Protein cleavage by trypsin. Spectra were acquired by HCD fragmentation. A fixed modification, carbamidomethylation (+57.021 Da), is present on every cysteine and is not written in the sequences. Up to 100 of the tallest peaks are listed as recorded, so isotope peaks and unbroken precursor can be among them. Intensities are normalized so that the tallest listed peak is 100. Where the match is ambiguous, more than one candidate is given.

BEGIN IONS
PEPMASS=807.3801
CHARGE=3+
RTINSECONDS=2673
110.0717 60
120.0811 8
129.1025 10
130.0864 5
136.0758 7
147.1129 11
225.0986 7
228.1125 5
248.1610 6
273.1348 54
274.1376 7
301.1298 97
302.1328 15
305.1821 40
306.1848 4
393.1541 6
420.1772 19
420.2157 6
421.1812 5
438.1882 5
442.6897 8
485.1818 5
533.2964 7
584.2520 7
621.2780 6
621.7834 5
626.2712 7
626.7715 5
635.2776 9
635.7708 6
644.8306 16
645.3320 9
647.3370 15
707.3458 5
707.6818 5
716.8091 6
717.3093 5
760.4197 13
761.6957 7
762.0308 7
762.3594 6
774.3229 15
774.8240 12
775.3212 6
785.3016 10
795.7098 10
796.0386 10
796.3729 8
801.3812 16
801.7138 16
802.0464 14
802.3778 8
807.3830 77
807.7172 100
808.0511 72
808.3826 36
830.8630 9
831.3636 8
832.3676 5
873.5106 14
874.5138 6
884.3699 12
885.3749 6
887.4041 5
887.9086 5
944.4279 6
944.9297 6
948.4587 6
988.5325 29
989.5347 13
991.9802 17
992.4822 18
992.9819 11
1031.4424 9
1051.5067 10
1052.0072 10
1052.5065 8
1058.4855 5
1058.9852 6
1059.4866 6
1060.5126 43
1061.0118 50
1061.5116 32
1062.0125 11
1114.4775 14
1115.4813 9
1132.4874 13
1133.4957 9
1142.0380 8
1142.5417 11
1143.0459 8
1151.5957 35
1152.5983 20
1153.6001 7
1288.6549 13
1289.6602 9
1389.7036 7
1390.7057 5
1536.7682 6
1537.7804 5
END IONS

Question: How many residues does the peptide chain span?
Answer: It has 20 residues.

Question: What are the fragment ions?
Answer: 147.1129 y1; 248.1610 y2; 305.1821 y3; 533.2964 y5; 647.3370 y6; 760.4197 y7; 873.5106 y8; 988.5325 y9; 1151.5957 y10; 1288.6549 y11; 644.8306 y11(2+); 1389.7036 y12; 1536.7682 y13; 948.4587 y16(2+); 991.9802 y17(2+); 1060.5126 y18(2+); 707.3458 y18(3+); 1142.0380 y19(2+); 761.6957 y19(3+); 301.1298 b2; 438.1882 b3; 785.3016 b6; 393.1541 b6(2+); 884.3699 b7; 442.6897 b7(2+); 1031.4424 b8; 1132.4874 b9; 635.2776 b10(2+); 716.8091 b11(2+); 774.3229 b12(2+); 830.8630 b13(2+); 887.4041 b14(2+); 944.4279 b15(2+); 1058.4855 b17(2+); 129.1025 y1-18; 130.0864 y1-17; 1051.5067 y18-18(2+); 420.1772 b3-18; 1114.4775 b9-18; 626.2712 b10-18(2+); 273.1348 a2; 801.3812 p-18(3+); 807.3830 p(3+); 225.0986 HS internal; 485.1818 HSME internal; 110.0717 imm. H; 120.0811 imm. F; 136.0758 imm. Y; 274.1376 a2 M+1; 302.1328 b2 M+1; 306.1848 y3 M+1; 421.1812 b3-18 M+1; 626.7715 b10-18(2+) M+1; 645.3320 y11(2+) M+1; 707.6818 y18(3+) M+1; 717.3093 b11(2+) M+1; 762.0308 y19(3+) M+1; 762.3594 y19(3+) M+2; 774.8240 b12(2+) M+1; 775.3212 b12(2+) M+2; 801.7138 p-18(3+) M+1; 802.0464 p-18(3+) M+2; 802.3778 p-18(3+) M+3; 807.7172 p(3+) M+1; 808.0511 p(3+) M+2; 808.3826 p(3+) M+3; 831.3636 b13(2+) M+1; 874.5138 y8 M+1; 885.3749 b7 M+1; 887.9086 b14(2+) M+1; 944.9297 b15(2+) M+1; 989.5347 y9 M+1; 992.4822 y17(2+) M+1; 992.9819 y17(2+) M+2; 1052.0072 y18-18(2+) M+1; 1052.5065 y18-18(2+) M+2; 1058.9852 b17(2+) M+1; 1059.4866 b17(2+) M+2; 1061.0118 y18(2+) M+1; 1061.5116 y18(2+) M+2; 1062.0125 y18(2+) M+3; 1115.4813 b9-18 M+1; 1133.4957 b9 M+1; 1142.5417 y19(2+) M+1; 1143.0459 y19(2+) M+2; 1152.5983 y10 M+1; 1153.6001 y10 M+2; 1289.6602 y11 M+1; 1390.7057 y12 M+1; 1537.7804 y13 M+1

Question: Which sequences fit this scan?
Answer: HYHSMEVFTHYDLLNLN[Deamidated]GTK [high, 99%]